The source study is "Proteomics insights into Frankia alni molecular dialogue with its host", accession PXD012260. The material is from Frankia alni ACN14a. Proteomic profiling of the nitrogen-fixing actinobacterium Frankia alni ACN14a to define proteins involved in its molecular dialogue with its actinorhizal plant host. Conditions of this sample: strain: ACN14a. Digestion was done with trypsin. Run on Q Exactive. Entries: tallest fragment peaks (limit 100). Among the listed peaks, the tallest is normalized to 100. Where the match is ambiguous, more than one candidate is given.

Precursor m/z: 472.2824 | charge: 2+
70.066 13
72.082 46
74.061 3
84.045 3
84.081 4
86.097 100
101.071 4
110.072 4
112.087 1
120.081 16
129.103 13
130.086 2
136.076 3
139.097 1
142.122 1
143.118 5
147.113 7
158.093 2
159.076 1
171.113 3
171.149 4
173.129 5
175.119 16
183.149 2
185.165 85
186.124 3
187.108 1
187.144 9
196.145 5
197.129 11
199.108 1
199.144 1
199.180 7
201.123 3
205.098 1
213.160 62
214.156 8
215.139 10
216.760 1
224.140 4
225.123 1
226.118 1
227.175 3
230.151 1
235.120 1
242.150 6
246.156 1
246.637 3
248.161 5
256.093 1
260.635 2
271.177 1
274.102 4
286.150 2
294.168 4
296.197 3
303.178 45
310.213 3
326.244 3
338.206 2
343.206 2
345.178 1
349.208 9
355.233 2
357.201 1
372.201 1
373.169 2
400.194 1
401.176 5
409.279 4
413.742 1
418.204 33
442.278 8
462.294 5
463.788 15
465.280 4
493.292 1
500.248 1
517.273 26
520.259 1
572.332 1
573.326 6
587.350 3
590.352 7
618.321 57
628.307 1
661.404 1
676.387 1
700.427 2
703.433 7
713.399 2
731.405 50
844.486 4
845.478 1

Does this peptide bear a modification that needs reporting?
None to report.

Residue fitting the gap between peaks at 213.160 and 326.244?
Gap of 113.084 observed, consistent with residue mass 113.084 for leucine or isoleucine (L/I).

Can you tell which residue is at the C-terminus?
That is arginine (R).

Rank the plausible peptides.
VLITVDGAR (almost certain)

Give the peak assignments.
72.082 imm V | 74.061 imm T | 86.097 imm L/I | 112.087 imm R-NH3 | 158.093 y(1)-NH3 | 173.129 internal TV-CO | 175.119 y(1) | 185.165 a(2) | 187.144 internal IT-CO | 197.129 internal IT-H2O | 199.180 internal LI-CO | 201.123 internal TV | 213.160 b(2) | 215.139 internal IT | 227.175 internal LI | 246.156 y(2) | 286.150 y(3)-NH3 | 303.178 y(3) | 326.244 b(3) | 357.201 y(7)-H2O²⁺ | 373.169 internal TVDG | 400.194 y(4)-H2O | 401.176 y(4)-NH3 | 409.279 b(4)-H2O | 413.742 y(8)-H2O²⁺ | 418.204 y(4) | 500.248 y(5)-NH3 | 517.273 y(5) | 618.321 y(6) | 713.399 y(7)-H2O | 731.405 y(7) | 844.486 y(8)
Apparently also in the isolation window: QLIQITTK [z=2] - 147.113 y(1) | 242.150 b(2) | 248.161 y(2) | 349.208 y(3) | 355.233 b(3) | 462.294 y(4) | 590.352 y(5) | 703.433 y(6)